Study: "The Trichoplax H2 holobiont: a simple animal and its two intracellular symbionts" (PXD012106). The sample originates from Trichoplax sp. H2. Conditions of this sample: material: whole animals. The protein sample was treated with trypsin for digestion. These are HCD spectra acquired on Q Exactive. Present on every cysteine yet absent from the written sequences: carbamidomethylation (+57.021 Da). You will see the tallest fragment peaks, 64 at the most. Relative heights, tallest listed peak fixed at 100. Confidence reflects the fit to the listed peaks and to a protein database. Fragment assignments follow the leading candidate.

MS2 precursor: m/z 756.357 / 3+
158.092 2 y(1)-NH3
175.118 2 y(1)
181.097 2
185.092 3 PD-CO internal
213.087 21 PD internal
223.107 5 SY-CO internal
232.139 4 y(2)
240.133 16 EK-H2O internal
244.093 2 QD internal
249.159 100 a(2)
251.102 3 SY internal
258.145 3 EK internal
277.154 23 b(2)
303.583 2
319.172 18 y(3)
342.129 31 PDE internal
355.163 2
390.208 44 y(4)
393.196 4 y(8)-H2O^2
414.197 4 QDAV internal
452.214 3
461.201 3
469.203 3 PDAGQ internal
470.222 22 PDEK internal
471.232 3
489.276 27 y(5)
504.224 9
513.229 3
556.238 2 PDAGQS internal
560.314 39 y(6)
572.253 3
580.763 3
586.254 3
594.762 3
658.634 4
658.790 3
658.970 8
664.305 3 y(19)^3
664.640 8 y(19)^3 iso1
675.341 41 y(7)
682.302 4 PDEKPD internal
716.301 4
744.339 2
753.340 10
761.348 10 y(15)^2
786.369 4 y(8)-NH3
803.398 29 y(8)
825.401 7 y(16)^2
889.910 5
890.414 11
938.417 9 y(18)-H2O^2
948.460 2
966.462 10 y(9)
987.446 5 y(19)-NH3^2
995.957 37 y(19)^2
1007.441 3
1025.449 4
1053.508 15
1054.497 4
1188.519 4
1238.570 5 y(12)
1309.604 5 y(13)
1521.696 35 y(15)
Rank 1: LYPDEKPDAGQSYQDAVASGR
Estimated confidence: 0.99
Alternative assignments: -
Modifications: none
Elemental formula: C97H147N27O36
Residues the ladder does not order: L1-Y2, P3-E5, P7-D8, G10-S12